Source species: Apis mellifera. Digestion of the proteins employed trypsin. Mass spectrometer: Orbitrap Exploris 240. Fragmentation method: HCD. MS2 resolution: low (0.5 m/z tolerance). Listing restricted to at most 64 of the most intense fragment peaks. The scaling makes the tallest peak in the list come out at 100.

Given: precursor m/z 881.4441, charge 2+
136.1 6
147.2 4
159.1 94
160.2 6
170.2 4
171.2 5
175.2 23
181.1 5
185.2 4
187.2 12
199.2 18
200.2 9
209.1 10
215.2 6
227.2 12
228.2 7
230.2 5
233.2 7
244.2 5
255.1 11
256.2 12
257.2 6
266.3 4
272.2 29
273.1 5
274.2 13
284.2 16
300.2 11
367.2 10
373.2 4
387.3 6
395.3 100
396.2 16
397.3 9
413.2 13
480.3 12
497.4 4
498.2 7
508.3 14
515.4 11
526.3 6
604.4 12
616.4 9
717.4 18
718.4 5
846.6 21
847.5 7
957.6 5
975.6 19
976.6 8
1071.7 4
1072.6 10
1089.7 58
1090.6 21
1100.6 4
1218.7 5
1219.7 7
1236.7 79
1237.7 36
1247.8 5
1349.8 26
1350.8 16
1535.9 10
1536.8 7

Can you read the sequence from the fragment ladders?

With a charge of 2+, the precursor at m/z 881.4441 amounts to 1760.874 Da as a neutral molecule.

y ladder from the C-terminus, baseline water + proton = 19.018:
y1 175.2: +156.2 = R
y2 274.2: +99.0 = V
y3 387.3: +113.1 = L/I
y4 515.4: +128.1 = K/Q
y5 616.4: +101.0 = T
y6 717.4: +101.0 = T
y7 846.6: +129.2 = E
y8 975.6: +129.0 = E
y9 1089.7: +114.1 = N
y10 1236.7: +147.0 = F
y11 1349.8: +113.1 = L/I
y12 1535.9: +186.1 = W
Remainder from the last y ion to MH+: 226.0 = perhaps E + P, or L/I + L/I (order unknown)

From a start of one proton (1.007), the b ions read from the N-terminal end:
b2 227.2: +226.2 = perhaps E + P, or L/I + L/I (order unknown)
b3 413.2: +186.0 = W
b4 526.3: +113.1 = L/I
b(n) 1247.8: +721.5 = unidentified residues

Result: <226.2>WLFNEETT(K/Q)LVR, incomplete where a mass is shown. L stands for leucine or isoleucine, which have the same mass.

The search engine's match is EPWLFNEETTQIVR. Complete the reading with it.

- EP: calculated 226.095, observed 226.2
Peptide mass: 1760.873 Da (calculated).

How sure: 99%
Peak assignments: y1 +R = 175.2, y2 +V = 274.2, y3 +I = 387.3, y4 +Q = 515.4, y5 +T = 616.4, y6 +T = 717.4, y7 +E = 846.6, y8 +E = 975.6, y9 +N = 1089.7, y10 +F = 1236.7, y11 +L = 1349.8, y12 +W = 1535.9, b2 +EP = 227.2, b3 +W = 413.2, b4 +L = 526.3, b10 = 1247.8, y2-H2O = 256.2, y4-H2O = 497.4, y8-H2O = 957.6, y9-H2O = 1071.7, y9-NH3 = 1072.6, y10-H2O = 1218.7, b2-H2O = 209.1, b3-H2O = 395.3, b4-H2O = 508.3, a2 = 199.2, imm(W) = 159.1, b3-H2O isotope = 396.2, y6 isotope = 718.4, y7 isotope = 847.5, y8 isotope = 976.6, y9 isotope = 1090.6, y10 isotope = 1237.7, y11 isotope = 1350.8, y12 isotope = 1536.8